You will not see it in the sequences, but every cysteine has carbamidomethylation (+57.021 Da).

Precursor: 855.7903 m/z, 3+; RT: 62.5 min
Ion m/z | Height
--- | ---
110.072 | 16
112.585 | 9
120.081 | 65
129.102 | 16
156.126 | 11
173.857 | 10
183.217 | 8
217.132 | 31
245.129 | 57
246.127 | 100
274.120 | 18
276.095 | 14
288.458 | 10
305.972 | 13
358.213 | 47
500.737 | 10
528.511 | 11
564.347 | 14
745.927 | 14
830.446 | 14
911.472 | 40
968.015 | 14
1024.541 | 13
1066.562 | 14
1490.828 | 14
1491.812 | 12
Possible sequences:
* CLPFIIGCNPTILHVHELYIR (confidence 90%)
Mods: only the fixed ones
Molecular formula: C118H185N31O29S2
Mass error: +3.7 ppm
Intensity explained: 79%
Bond coverage: 8 of 20
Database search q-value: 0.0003
Order taken from the database: C1-L2, P3-F4, G7-N9, P10-L13, H14-V15, H16-E17, L18-R21
Ion assignments:
110.072	imm(H)
120.081	imm(F)
217.132	internal PF-CO
245.129	internal PF
246.127	a(2)
274.120	b(2)
358.213	internal LPF
564.347	y(4)
745.927	y(12)(2+)
830.446	y(6)
911.472	y(15)(2+)
968.015	y(16)(2+)
1024.541	y(17)(2+)
1066.562	y(8)
1490.828	y(12)

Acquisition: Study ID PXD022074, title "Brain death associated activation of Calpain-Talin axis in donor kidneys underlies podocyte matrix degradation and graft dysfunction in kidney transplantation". The sample under study is from Homo sapiens. Recorded for this sample: run type: fraction series; material: kidney cortex biopsy, pooled; fraction: gel slice 15. The enzyme used for digestion was trypsin. Data acquired on Q Exactive HF.